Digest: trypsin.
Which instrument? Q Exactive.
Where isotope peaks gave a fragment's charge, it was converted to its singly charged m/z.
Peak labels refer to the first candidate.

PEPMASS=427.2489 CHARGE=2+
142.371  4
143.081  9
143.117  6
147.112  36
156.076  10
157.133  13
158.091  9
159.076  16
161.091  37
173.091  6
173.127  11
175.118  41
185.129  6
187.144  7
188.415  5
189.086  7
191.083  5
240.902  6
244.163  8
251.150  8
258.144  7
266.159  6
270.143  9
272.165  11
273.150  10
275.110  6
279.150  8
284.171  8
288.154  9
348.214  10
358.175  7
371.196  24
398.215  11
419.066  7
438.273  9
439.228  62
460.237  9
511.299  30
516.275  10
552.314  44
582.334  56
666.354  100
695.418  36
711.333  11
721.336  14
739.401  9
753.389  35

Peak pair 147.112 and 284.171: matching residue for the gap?
Observed difference: 137.059. Matching residue: histidine (H). Residue mass: 137.059.

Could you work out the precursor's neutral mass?
Evaluating 2 × (m/z − 1.00728) gives 852.483 Da.

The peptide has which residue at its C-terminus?
Residue: lysine (K).

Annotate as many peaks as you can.
y1 +K (147.112); y2 +H (284.171); y3 +N (398.215); y4 +I (511.299); y5 +A (582.334); y6 +L (695.418); y6++ (348.214); b2 +SA (159.076); y2-H2O (266.159); b5-H2O (438.273); b6-H2O (552.314); a3 (244.163)

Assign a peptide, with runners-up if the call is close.
SALAINHK (99%)